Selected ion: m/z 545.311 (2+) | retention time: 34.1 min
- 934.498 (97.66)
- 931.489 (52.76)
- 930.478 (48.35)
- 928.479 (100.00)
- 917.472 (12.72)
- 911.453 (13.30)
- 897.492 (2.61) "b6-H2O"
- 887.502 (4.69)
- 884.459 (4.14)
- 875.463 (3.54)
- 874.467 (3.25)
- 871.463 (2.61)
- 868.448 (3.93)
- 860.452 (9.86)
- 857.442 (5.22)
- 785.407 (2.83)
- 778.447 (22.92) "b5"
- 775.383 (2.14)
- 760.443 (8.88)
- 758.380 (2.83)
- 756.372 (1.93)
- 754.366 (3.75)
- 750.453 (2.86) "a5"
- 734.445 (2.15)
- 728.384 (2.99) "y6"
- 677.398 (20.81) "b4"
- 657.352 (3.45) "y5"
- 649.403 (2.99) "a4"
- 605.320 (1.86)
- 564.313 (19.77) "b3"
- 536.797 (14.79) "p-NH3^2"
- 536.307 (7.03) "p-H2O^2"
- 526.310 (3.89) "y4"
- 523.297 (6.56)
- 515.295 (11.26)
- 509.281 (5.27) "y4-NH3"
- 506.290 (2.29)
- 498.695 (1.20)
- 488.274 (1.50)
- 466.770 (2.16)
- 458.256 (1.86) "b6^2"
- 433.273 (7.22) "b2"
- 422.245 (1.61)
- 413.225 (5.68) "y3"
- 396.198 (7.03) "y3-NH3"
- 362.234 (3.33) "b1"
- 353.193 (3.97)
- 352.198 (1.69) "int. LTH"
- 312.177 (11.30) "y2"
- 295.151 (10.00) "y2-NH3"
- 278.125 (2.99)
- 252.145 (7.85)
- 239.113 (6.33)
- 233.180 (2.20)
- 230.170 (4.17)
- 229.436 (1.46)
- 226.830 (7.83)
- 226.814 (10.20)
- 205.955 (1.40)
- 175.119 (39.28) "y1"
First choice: [TMTpro]-GAMLTHR
Posterior probability: 99%
Other possibilities: none
Mods: a TMTpro tag on the N-terminus
Molecular formula: C40[13C]7H81N13[15N]2O12S
Calculated mass: 1088.6085 Da
Matched intensity: 30%
Bond coverage: 6 of 6
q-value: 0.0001
Organism: Bdellovibrio bacteriovorus
Measured neutral mass: 1088.607 Da

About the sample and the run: Species sampled: Bdellovibrio bacteriovorus HD100. Experimental condition: strain: HD100 and K-12 MG1655; material: cell pellet; genotype: wild type; medium: Ca/HEPES buffer. Digestion: trypsin. The instrument was Orbitrap Fusion Lumos.